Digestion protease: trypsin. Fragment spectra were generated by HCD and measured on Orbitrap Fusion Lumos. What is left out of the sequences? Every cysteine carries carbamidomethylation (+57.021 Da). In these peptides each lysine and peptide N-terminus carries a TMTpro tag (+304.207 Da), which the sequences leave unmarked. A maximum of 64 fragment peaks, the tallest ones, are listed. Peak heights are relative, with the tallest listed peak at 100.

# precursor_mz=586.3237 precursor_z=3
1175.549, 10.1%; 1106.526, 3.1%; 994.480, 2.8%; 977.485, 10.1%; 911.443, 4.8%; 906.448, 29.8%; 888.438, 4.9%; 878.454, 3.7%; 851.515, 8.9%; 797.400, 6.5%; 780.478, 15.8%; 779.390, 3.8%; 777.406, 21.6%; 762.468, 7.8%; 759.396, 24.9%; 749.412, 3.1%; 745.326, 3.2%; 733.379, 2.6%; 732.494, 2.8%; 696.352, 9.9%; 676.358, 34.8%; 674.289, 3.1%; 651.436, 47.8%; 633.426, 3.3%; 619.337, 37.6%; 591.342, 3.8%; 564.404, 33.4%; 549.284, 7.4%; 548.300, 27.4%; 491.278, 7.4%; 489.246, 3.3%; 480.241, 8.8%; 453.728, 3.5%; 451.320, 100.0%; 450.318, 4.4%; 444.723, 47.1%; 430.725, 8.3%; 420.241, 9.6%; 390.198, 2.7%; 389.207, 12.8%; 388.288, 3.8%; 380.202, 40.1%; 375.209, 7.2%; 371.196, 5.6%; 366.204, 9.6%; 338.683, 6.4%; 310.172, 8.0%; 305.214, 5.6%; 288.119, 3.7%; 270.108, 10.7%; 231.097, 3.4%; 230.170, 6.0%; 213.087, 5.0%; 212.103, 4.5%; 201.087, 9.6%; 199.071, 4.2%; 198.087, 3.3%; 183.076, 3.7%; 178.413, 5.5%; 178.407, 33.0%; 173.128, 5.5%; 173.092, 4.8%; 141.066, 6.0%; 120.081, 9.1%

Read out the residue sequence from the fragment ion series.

The precursor m/z of 586.3237 at charge 3+ translates to a neutral mass of 1755.949 Da.

In the y series, reading runs from the C-terminus and begins at water plus a proton (19.018):
y1 451.320: +432.302 = K(+304.21)
y2 564.404: +113.084 = L/I
y3 651.436: +87.032 = S
y4 780.478: +129.042 = E
y5 851.515: +71.037 = A
Step from the final y ion to the whole peptide (MH+): 905.44 = residues not identified by this step

b ions in order from the N-terminus, measured from a proton (1.007):
b1 420.241: +419.234 = D with the terminal +304.21
b2 491.278: +71.037 = A
b3 548.300: +57.022 = G
b4 619.337: +71.037 = A
b5 676.358: +57.021 = G
b6 777.406: +101.048 = T
b7 906.448: +129.042 = E
b8 977.485: +71.037 = A
b9 1106.526: +129.041 = E
Final b -> MH+ less water: 632.42 = residues not identified by this step

The peptide matched here is DAGAGTEAESLK; its mass is calculated as 1755.950 Da. Note that the steps do not separate L from I.

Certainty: firm
Explained peaks:
- 173.092: int EA-CO
- 183.076: int EA-H2O
- 201.087: int EA
- 213.087: int TE-H2O
- 231.097: int TE
- 270.108: int GTE-H2O
- 288.119: int GTE
- 305.214: cleaved tag
- 420.241: b1
- 451.320: y1
- 491.278: b2
- 548.300: b3
- 564.404: y2
- 591.342: a4
- 619.337: b4
- 633.426: y3-H2O
- 651.436: y3
- 676.358: b5
- 749.412: a6
- 759.396: b6-H2O
- 762.468: y4-H2O
- 777.406: b6
- 780.478: y4
- 851.515: y5
- 878.454: a7
- 888.438: b7-H2O
- 906.448: b7
- 977.485: b8
- 1106.526: b9
- 1175.549: b10-H2O